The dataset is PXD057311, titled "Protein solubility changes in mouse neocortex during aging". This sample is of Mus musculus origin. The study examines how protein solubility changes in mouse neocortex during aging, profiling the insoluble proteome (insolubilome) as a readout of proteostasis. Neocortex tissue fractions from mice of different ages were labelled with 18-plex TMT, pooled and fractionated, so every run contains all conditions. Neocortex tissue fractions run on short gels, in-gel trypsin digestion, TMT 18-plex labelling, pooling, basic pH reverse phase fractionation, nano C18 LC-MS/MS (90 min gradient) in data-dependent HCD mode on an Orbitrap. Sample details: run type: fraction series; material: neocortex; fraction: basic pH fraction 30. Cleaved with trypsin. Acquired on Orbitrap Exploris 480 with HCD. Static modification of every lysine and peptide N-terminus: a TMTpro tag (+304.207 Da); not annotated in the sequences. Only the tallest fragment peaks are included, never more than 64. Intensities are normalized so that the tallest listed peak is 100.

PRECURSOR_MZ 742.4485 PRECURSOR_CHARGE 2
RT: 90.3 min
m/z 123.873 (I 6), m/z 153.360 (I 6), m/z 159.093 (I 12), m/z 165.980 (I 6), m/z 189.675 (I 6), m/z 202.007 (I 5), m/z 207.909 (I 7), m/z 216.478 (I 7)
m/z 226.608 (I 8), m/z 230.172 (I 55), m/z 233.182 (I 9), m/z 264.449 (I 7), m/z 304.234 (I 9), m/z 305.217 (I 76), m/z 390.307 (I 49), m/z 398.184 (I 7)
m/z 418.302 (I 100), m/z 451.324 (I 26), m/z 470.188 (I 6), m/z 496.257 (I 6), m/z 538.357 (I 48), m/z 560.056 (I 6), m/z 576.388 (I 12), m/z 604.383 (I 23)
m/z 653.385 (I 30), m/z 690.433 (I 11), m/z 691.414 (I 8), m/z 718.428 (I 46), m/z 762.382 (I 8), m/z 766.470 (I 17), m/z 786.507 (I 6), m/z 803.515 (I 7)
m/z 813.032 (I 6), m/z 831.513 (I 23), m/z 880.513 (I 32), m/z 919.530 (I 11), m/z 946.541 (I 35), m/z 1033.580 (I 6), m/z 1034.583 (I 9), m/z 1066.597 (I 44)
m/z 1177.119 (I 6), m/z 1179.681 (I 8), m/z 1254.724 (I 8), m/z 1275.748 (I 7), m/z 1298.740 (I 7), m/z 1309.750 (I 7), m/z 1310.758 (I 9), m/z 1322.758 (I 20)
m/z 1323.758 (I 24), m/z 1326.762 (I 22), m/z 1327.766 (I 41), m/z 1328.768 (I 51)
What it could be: {"LWNLDSK": 0.99}
Calculated mass: 1482.8692 Da
Bond coverage: 6 of 6
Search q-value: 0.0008
Protein match: Striatin-3 (Strn3, Q9ERG2)
Location: 748-754
Organism: Mus musculus
Labelled peaks:
- y1, 451.324
- y2, 538.357
- y3, 653.385
- y4, 766.470
- y5, 880.513
- y6, 1066.597
- b1, 418.302
- b2, 604.383
- b3, 718.428
- b4, 831.513
- b5, 946.541
- b6, 1033.580
- a1, 390.307
- a2, 576.388
- a3, 690.433
- a4, 803.515
- imm(W), 159.093
- cleaved tag, 305.217